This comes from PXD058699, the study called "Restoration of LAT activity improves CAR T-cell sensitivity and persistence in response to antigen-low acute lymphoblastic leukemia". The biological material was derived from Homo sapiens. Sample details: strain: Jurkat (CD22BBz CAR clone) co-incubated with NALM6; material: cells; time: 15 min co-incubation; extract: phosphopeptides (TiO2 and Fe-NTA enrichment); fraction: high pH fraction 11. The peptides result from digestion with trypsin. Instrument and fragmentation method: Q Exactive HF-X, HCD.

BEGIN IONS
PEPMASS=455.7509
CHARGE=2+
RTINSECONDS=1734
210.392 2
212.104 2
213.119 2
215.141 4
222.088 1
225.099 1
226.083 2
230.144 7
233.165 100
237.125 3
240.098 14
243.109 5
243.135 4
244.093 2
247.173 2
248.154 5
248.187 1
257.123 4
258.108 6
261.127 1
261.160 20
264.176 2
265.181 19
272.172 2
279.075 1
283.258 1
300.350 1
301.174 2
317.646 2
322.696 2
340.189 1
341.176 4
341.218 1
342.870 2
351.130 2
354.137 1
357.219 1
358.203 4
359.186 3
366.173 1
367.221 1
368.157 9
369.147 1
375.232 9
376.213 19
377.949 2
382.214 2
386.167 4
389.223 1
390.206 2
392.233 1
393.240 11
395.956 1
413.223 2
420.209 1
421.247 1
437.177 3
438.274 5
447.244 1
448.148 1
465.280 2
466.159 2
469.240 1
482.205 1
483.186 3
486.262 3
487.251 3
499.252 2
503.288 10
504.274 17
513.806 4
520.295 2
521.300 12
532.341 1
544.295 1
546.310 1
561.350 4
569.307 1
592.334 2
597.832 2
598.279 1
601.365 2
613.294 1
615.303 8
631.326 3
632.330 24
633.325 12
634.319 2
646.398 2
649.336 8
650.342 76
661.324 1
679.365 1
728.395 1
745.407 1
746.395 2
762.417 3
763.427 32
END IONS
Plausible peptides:
- FLEQQNK[Label:2H(4)] (firm, 99%)
Elemental formula: C40H59[2H]4N11O13
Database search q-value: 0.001
Fragment ions: 215.14 internal-LE-28, 233.17 a2, 240.10 internal-EQ-18, 243.11 internal-QN, 243.14 internal-LE, 247.17 y2-18, 248.15 y2-17, 257.12 internal-QQ, 258.11 internal-EQ, 261.16 b2, 265.18 y2, 368.16 internal-EQQ-18, 375.23 y3-18, 376.21 y3-17, 382.21 y6^2, 386.17 internal-EQQ, 390.21 b3, 393.24 y3, 499.25 internal-LEQQ, 503.29 y4-18, 504.27 y4-17, 521.30 y4, 632.33 y5-18, 650.34 y5, 746.40 y6-17, 763.43 y6